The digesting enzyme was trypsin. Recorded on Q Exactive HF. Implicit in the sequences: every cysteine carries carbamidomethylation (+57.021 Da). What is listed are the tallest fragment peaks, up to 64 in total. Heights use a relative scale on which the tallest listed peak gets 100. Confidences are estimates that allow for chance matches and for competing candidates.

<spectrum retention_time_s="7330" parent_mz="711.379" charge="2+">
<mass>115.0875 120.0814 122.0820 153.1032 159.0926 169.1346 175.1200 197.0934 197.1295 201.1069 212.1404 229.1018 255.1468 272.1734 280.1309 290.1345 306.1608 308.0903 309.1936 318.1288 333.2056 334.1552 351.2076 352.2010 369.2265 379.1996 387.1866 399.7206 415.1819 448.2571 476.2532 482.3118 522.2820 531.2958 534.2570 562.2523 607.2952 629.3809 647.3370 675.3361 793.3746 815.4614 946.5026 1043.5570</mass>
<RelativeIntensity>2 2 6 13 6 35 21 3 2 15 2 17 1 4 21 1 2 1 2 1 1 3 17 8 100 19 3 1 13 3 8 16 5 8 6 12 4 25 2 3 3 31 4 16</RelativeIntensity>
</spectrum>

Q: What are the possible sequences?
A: [Gln->pyro-Glu]-QAPVPMWFIPPR
Chance of being right: 99%

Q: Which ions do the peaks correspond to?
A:
y_3 369.2265
int(PV-CO) 169.1346
y_6 815.4614
y_5 629.3809
y_1 175.1200
b_3 280.1309
b_4 379.1996
a_4 351.2076
int(PM) 229.1018
y_8 1043.5570
y_4 482.3118
int(PM-CO) 201.1069
int(PMW) 415.1819
int(PMWF) 562.2523
b_5 476.2532
y_3-NH3 352.2010
immonium W 159.0926
y_8²⁺ 522.2820
b_6 607.2952
y_2 272.1734
y_7 946.5026
int(PMWFI) 675.3361
b_7 793.3746
a_5 448.2571
int(WF) 334.1552
int(PV) 197.1295
int(WF-CO) 306.1608
immonium F 120.0814
y_2-NH3 255.1468
y_6-NH3²⁺ 399.7206
int(MW) 318.1288
int(MW-CO) 290.1345

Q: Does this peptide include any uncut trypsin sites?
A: No missed cleavages.

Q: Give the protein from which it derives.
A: Putative vitellogenin-1 (A0A4D5RGV6, Ixodes scapularis), residues 1370 to 1381 (not unique: other genes encoding it, 1).